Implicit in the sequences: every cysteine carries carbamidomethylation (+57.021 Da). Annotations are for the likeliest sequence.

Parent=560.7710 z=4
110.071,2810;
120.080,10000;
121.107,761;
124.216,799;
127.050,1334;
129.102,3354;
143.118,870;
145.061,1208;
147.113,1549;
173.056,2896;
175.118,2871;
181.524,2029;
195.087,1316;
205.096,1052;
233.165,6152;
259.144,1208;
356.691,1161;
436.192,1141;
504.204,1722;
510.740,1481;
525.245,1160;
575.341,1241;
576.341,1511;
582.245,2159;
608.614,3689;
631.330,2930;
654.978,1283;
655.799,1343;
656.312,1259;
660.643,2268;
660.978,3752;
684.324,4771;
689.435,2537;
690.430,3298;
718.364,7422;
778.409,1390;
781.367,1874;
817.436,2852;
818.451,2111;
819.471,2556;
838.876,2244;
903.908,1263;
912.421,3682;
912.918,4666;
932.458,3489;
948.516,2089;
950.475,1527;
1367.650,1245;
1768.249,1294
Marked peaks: {"175.12": "y1 +R", "631.33": "y5", "718.36": "y6 +S", "817.44": "y7 +V", "932.46": "y8 +D", "1367.65": "y13", "684.32": "y13++", "781.37": "y15++ +GH", "838.88": "y16++ +D", "912.42": "y17++ +F", "608.61": "y17+++", "660.64": "y19+++ +GV", "903.91": "y17-NH3++", "233.17": "a2", "127.05": "internal-SG-H2O", "145.06": "internal-SG", "173.06": "internal-DG", "195.09": "internal-GH", "205.10": "internal-FG", "110.07": "H immonium", "120.08": "F immonium", "660.98": "y19+++ 13C", "912.92": "y17++ 13C"}
Proposed peptides:
* LFGVFDGHGPSGHDVSGYVHR, 0.99
Modifications: none | Elemental formula: C101H142N30O29 | Precursor error: -0.4 ppm | Share of listed intensity explained: 64% | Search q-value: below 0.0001 | Protein: PP2C, putative (TGME49_281580, S8GP58) | Organism: Toxoplasma gondii | Residues whose order the peaks leave open: L1-F2, G3-V4, G7-H8, G9-H13, G17-H20

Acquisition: The biological source of the sample is Toxoplasma gondii ME49. The study asks how formin 1 (FRM1) in Toxoplasma gondii is positioned at the parasite apex and regulated during the switch from intracellular replication to motility. Proteins bound to beads, likely co-purifying with FRM1, were identified by mass spectrometry; this revealed a complex with a protein methyltransferase. Experimental condition: strain: ME49; extract: in-gel tryptic digest. Enzyme: trypsin. Spectrometer: Orbitrap Eclipse.